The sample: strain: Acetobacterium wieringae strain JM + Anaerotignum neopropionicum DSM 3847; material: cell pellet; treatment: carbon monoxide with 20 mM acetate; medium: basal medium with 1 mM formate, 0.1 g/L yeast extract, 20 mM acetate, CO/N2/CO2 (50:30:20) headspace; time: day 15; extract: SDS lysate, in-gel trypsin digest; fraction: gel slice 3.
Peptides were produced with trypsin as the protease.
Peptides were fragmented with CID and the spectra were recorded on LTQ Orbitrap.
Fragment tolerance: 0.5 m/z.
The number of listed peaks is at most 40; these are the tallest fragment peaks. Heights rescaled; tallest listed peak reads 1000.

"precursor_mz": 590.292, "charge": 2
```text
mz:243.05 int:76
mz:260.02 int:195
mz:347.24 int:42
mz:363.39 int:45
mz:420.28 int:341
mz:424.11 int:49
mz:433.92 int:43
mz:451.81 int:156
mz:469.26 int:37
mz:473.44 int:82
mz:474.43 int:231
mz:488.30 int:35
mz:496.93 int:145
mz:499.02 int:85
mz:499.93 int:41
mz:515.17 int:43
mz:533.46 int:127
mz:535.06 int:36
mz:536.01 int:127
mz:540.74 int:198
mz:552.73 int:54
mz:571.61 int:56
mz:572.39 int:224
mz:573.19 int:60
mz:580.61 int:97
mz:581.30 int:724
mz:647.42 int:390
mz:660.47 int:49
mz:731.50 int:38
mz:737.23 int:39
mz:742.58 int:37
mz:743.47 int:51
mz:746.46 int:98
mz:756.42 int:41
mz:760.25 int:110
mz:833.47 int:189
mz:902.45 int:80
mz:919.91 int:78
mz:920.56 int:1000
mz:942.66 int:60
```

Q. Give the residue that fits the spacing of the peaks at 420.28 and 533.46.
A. The peaks are 113.18 apart, matching leucine or isoleucine (L/I) with residue mass 113.08.

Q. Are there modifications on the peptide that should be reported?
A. Yes, modified as follows: carbamidomethylation on C2.

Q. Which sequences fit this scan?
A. VC[Carbamidomethyl]SSVNIGTSR (prob. 99%)

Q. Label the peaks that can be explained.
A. 260.02 b2; 347.24 b3; 363.39 y3; 420.28 y4; 451.81 y9-H2O^2+; 533.46 y5; 540.74 y10^2+; 581.30 prec-H2O^2+; 647.42 y6; 742.58 b7-H2O; 743.47 b7-NH3; 746.46 y7; 760.25 b7; 833.47 y8; 902.45 y9-H2O; 920.56 y9

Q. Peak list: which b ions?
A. b2, b3 and b7.

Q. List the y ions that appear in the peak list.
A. y3, y4, y5, y6, y7, y8, y9 and y10.

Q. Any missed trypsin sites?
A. Missed cleavages: none.